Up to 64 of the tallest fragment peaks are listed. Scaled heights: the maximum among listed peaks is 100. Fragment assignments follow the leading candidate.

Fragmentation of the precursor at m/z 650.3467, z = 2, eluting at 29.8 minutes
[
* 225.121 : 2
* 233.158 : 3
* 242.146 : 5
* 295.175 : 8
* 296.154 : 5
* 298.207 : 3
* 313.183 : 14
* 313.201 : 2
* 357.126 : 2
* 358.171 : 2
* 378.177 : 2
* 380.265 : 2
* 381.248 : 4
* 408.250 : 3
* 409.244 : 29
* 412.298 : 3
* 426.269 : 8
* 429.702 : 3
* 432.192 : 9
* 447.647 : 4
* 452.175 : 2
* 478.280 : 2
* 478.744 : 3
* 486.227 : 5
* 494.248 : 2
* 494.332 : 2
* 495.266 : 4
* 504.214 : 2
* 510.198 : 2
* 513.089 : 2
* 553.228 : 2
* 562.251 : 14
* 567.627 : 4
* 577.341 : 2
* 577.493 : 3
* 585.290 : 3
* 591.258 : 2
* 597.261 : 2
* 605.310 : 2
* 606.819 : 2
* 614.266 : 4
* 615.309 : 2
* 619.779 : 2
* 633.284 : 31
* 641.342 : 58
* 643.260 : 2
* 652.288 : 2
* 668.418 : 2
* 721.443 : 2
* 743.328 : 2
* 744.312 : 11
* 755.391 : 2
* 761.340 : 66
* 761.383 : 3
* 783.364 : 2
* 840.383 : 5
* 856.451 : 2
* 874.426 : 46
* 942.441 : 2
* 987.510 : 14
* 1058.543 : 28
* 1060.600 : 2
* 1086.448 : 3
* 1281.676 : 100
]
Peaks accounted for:
| m/z | ion |
|---|---|
| 562.25 | y4 |
| 633.28 | y5 +A |
| 761.34 | y6 +Q |
| 874.43 | y7 +I |
| 987.51 | y8 +L |
| 1058.54 | y9 +A |
| 242.15 | b2 +QI |
| 313.18 | b3 +A |
| 426.27 | b4 +L |
| 743.33 | y6-H2O |
| 744.31 | y6-NH3 |
| 225.12 | b2-NH3 |
| 295.18 | b3-H2O |
| 409.24 | b4-NH3 |
| 641.34 | p-H2O 2+ |
| 486.23 | internal AEER |
Suggested sequence: QIALIQAEERE
ID confidence: confident
Alternatives: -
Modified residues: none
Calculated mass: 1298.6830 Da
Precursor mass error: -3.2 ppm
Cleavages seen: 6 of 10
Protein match: Intermediate filament-like cell shape determinant creS (creS, A0A0H3CD98)
Location: 100-110
Species: Caulobacter vibrioides
Measured neutral mass: 1298.679 Da
Stretches of unproven order: Q1-I2, E8-E11

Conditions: Derived from Caulobacter vibrioides NA1000. Sample conditions: strain: NA1000; medium: PYE. Protein digestion was performed with trypsin. For these measurements the instrument was timsTOF Pro.